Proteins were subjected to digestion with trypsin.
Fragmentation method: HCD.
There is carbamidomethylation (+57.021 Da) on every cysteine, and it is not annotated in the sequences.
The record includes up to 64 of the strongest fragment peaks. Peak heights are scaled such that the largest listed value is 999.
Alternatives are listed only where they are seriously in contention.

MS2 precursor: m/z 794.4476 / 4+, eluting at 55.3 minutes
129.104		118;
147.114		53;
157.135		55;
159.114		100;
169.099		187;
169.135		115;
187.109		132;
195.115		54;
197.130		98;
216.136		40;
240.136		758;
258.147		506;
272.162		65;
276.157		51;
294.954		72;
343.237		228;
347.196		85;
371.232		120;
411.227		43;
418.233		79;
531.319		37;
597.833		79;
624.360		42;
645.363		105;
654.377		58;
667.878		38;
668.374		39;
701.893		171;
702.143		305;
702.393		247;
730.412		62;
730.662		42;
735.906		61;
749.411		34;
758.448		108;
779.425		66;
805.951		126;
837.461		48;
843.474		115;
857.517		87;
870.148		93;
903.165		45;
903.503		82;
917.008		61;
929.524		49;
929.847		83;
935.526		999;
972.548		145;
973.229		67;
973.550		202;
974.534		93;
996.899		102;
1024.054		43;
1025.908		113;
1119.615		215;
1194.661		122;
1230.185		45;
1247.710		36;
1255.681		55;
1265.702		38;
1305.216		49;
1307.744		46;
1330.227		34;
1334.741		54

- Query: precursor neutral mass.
  3173.761 Da, i.e. (m/z − 1.00728) × 4.

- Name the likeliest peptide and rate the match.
  VSALPVVDEKGRVVDIYSKFDVINLAAEK (99%)

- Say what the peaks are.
  935.526 [y(25)+++]; 240.136 [b(3)-H2O]; 258.147 [b(3)]; 343.237 [a(4)]; 1119.615 [y(10)]; 169.099 [b(2)-H2O]; 972.548 [y(9)]; 187.109 [b(2)]; 805.951 [y(14)++]; 371.232 [b(4)]; 129.104 [y(1)-H2O]; 169.135 [internal-PV-CO]; 1025.908 [y(28)+++]; 758.448 [y(7)]; 645.363 [y(6)]; 996.899 [y(27)+++]; 159.114 [a(2)]; 197.130 [internal-PV]; 870.148 [y(23)+++]; 857.517 [y(8)]; 347.196 [y(3)]; 903.503 [y(24)+++ M+1]; 418.233 [y(4)]; 272.162 [internal-SAL]; 1334.741 [y(12)]; 147.114 [y(1)]; 276.157 [y(2)]; 903.165 [y(24)+++]; 411.227 [internal-PVVD]; 624.360 [y(11)++]; 216.136 [internal-SK]; 668.374 [y(12)++ M+1]; 1265.702 [b(23)++]; 667.878 [y(12)++]; 531.319 [y(5)]; 1247.710 [y(11)]; 749.411 [y(13)++]